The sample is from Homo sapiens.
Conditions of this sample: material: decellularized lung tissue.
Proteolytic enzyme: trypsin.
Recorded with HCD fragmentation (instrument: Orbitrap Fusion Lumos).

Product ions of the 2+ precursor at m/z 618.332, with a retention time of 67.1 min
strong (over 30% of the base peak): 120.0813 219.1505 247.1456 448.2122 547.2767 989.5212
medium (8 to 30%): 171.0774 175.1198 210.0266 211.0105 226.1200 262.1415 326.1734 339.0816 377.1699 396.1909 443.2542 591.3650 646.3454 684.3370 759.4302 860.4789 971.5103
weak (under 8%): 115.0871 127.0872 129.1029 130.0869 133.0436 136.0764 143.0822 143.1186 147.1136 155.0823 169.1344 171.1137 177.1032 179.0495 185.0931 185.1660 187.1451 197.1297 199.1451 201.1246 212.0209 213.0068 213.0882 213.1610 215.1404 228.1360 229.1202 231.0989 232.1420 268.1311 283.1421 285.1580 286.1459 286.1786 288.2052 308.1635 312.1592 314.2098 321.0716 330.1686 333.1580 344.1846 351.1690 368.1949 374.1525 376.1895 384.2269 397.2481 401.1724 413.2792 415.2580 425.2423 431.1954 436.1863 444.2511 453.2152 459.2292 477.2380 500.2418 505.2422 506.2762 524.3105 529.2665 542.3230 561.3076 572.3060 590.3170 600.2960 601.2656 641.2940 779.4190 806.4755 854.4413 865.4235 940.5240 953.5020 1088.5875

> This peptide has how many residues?
It has 11 residues.

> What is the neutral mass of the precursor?
(m/z − 1.00728) × 2 = 1234.649 Da.

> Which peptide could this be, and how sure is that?
FVETLVVADDK (0.99)

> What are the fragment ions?
120.08 [F immonium] | 129.10 [y1-H2O] | 130.09 [y1-NH3] | 143.12 [VA-CO internal] | 147.11 [y1] | 171.11 [VA internal] | 185.17 [LV-CO internal] | 187.15 [TL-CO internal] | 197.13 [TL-H2O internal] | 199.15 [VV internal] | 201.12 [VE-CO internal] | 213.09 [ET-H2O internal] | 213.16 [LV internal] | 215.14 [TL internal] | 219.15 [a2] | 229.12 [VE internal] | 231.10 [ET internal] | 247.15 [b2] | 262.14 [y2] | 312.16 [VET-H2O internal] | 314.21 [TLV internal] | 326.17 [ETL-H2O internal] | 330.17 [VET internal] | 344.18 [ETL internal] | 376.19 [b3] | 377.17 [y3] | 401.17 [VADD internal] | 413.28 [TLVV internal] | 443.25 [VETL internal] | 459.23 [b4-H2O] | 477.24 [b4] | 529.27 [y5-H2O] | 547.28 [y5] | 572.31 [b5-H2O] | 590.32 [b5] | 646.35 [y6] | 759.43 [y7] | 860.48 [y8] | 971.51 [y9-H2O] | 989.52 [y9] | 1088.59 [y10]

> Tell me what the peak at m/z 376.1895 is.
m/z 376.1895 is labelled b3, which refers to the first 3 residues (FVE), charge 1+.

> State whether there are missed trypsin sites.
No missed cleavages.

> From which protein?
A disintegrin and metalloproteinase with thrombospondin motifs 4 (ADAMTS4, O75173), residues 219 to 229.